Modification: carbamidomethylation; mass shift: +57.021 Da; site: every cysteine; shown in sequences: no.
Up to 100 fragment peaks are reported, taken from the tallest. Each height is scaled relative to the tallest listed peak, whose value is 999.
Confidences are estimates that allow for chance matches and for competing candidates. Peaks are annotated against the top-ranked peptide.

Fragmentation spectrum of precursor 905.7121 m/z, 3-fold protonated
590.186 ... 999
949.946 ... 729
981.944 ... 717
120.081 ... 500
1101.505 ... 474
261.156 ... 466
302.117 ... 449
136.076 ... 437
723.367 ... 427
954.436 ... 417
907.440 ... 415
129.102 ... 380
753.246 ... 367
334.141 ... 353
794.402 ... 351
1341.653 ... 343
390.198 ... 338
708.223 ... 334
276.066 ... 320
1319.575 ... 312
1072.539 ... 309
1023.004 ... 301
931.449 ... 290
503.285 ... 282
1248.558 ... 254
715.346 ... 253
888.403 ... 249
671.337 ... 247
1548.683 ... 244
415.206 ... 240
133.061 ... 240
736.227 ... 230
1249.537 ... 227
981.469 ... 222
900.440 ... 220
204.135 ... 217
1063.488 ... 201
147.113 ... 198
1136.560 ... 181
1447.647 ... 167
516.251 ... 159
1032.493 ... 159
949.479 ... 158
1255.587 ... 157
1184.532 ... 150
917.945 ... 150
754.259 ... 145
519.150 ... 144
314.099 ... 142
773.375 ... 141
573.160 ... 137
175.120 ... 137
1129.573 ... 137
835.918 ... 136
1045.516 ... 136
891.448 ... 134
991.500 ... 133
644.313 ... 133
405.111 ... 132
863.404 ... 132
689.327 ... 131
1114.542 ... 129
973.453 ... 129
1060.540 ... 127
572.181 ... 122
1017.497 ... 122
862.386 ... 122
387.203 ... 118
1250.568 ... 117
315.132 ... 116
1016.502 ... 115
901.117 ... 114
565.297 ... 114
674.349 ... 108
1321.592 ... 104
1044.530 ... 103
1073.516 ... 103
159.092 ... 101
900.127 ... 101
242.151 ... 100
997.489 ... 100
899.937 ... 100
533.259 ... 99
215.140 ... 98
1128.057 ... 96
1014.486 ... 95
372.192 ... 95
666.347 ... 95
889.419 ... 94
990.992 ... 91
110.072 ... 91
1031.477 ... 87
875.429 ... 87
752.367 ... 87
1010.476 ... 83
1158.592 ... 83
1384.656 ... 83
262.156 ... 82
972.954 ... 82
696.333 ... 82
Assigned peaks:
imm. F: 120.081
y1-H2O: 129.102
imm. Y: 136.076
y1: 147.113
y2: 204.135
IT internal: 215.140
y3: 261.156
b2: 276.066
PGM[Oxidation] internal: 302.117
ENA internal: 315.132
y4-H2O: 372.192
y4: 390.198
b3: 405.111
y5: 503.285
PGM[Oxidation]IT internal: 516.251
b4: 519.150
b5-H2O: 572.181
b5-NH3: 573.160
b5: 590.186
PGM[Oxidation]ITQ internal: 644.313
y6: 666.347
y7: 723.367
b6-NH3: 736.227
b6: 753.246
y8: 794.402
y18-CH4SO^2+: 949.946
y9: 954.436
y18-H2O^2+: 972.954
y18-H2O^2+ isotope: 973.453
y18^2+: 981.944
y19-CH4SO^2+: 1031.477
y19^2+: 1063.488
y10: 1101.505
y11: 1248.558
y12-CH4SO: 1255.587
y12: 1319.575
y13: 1447.647
y14: 1548.683
Match: DCENAYPGM[Oxidation]ITQAM[Oxidation]FCAGYLEGGK (prob. 99%)
Modified residues: oxidation on M9 and oxidation on M14
Elemental formula: C114H171N29O40S4
Explained intensity: 54%
Cleavages seen: 19 of 23

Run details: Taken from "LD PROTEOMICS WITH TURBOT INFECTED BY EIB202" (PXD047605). Sampled organism(s): Scophthalmus maximus. Conditions of this sample: material: liver lipid droplets; time: 48 hours post-injection; treatment: PBS injection (control). Digestion was done with trypsin. Acquisition: HCD on Q Exactive HF.